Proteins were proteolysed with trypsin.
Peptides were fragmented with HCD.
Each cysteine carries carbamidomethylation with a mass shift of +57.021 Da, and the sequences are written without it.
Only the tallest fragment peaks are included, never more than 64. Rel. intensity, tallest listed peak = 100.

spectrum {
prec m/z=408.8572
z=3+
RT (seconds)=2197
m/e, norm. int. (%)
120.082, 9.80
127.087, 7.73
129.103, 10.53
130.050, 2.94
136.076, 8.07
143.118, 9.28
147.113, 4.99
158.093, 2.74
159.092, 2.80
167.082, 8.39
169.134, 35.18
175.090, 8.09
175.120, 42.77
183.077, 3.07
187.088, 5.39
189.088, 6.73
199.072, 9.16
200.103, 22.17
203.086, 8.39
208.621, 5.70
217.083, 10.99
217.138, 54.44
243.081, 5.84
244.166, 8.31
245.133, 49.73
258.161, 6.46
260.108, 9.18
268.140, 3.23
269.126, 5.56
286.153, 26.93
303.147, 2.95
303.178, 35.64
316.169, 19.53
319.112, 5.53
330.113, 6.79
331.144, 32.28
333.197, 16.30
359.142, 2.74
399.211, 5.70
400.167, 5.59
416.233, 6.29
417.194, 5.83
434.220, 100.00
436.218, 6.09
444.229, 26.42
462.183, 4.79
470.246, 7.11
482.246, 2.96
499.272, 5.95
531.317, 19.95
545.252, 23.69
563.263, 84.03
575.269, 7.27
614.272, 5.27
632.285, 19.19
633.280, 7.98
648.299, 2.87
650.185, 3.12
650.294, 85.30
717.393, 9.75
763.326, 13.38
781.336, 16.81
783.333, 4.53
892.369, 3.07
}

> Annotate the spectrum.
175.120 y1, 303.178 y2, 434.220 y3, 563.263 y4, 650.294 y5, 781.336 y6, 245.133 b2, 316.169 b3, 444.229 b4, 575.269 b5, 158.093 y1-NH3, 286.153 y2-NH3, 417.194 y3-NH3, 545.252 y4-H2O, 632.285 y5-H2O, 763.326 y6-H2O, 892.369 y7-NH3, 217.138 a2, 416.233 a4, 175.090 MA-CO internal, 189.088 SE-CO internal, 199.072 SE-H2O internal, 200.103 AQ internal, 203.086 MA internal, 217.083 SE internal, 260.108 QM internal, 331.144 MAQ internal, 462.183 MAQM internal

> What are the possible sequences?
IMAQMSEMQR, 0.99

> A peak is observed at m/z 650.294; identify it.
m/z 650.294 is labelled y5, which refers to the last 5 residues (SEMQR), charge 1+.

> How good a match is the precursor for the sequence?
The error is +3.0 ppm, given a calculated m/z of 408.8560.

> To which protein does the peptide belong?
E3 ubiquitin-protein ligase UBR2 (UBR2, Q8IWV8), residues 1045 to 1054.

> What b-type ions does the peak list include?
b2, b3, b4 and b5.